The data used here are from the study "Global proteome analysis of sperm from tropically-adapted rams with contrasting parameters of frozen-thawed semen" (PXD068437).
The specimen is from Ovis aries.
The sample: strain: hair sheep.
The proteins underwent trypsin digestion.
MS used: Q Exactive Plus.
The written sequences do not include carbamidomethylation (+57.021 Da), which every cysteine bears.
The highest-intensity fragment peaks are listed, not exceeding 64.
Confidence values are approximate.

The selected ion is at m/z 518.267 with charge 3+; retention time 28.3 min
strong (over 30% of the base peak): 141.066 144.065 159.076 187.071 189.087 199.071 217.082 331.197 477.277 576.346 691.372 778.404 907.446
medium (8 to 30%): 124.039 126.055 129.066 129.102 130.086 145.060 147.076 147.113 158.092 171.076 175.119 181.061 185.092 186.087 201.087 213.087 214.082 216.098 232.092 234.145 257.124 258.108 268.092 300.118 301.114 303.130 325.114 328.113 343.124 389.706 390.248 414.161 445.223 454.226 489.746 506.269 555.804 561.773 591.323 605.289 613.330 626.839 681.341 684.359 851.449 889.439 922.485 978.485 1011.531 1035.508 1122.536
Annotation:
147.113  y1
234.145  y2
331.197  y3
613.330  y6
1011.531  y9
506.269  y9(2+)
555.804  y10(2+)
591.323  y11(2+)
626.839  y12(2+)
187.071  b2
301.114  b3
129.102  y1-18
130.086  y1-17
159.076  a2
Top hit: GENAAVNQRPANPSK 99%
Formula: C63H105N23O23; Calculated mass: 1551.7754 Da; Matched intensity: 19%; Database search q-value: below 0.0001; Protein: Cystatin fetuin-B-type domain-containing protein (JEQ12_001512, A0A6P3E512); Location: 269-283; Species: Ovis aries; Neutral mass: 1551.779 Da
Probably mixed in: DTESSGAESDVSSKR, charge 3, m/z 518.90; its peaks: y1 175.119, b2 217.082, y3 390.248, y4 477.277, y5 576.346, y6 691.372, y7 778.404, y8 907.446, y9 978.485, y10 1035.508, y11 1122.536